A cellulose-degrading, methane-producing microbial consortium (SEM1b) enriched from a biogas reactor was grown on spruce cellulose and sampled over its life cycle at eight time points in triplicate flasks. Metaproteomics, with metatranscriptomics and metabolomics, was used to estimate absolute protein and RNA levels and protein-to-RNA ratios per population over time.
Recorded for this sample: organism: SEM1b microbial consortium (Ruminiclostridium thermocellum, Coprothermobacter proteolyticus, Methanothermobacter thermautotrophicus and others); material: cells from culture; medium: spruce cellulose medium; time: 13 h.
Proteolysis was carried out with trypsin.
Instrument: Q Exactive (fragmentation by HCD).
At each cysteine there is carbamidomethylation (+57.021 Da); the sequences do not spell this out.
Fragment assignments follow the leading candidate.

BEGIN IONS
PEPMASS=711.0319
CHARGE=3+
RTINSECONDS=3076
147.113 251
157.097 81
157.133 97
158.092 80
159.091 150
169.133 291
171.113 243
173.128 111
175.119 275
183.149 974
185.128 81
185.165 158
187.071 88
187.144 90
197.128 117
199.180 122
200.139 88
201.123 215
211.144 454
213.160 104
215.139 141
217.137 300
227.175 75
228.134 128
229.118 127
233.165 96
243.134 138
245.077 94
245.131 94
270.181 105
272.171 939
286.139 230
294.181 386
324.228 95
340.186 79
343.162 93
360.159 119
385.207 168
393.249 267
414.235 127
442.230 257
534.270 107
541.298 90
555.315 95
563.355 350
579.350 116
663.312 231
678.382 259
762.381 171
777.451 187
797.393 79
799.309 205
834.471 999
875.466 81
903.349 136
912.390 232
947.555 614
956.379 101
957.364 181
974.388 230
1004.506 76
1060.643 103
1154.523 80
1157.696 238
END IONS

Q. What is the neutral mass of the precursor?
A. The expression (m/z − 1.00728) × 3 evaluates to 2130.074 Da.

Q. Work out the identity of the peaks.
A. 147.113 is y1 +K; 294.181 is y2 +F; 393.249 is y3 +V; 197.128 is y3^2; 563.355 is y5 +GL; 678.382 is y6 +D; 777.451 is y7 +V; 834.471 is y8 +G; 947.555 is y9 +L; 1060.643 is y10 +I; 1157.696 is y11 +P; 579.350 is y11^2; 245.131 is b2 +IM; 360.159 is b3 +D; 903.349 is b9; 974.388 is b10 +A; 956.379 is b10-18; 957.364 is b10-17; 217.137 is a2; 270.181 is internal LGV; 286.139 is internal DGL; 324.228 is internal PIL; 385.207 is internal LGVD

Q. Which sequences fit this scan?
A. IMDADENGGAPILGVDGLVFK - very strong, 99%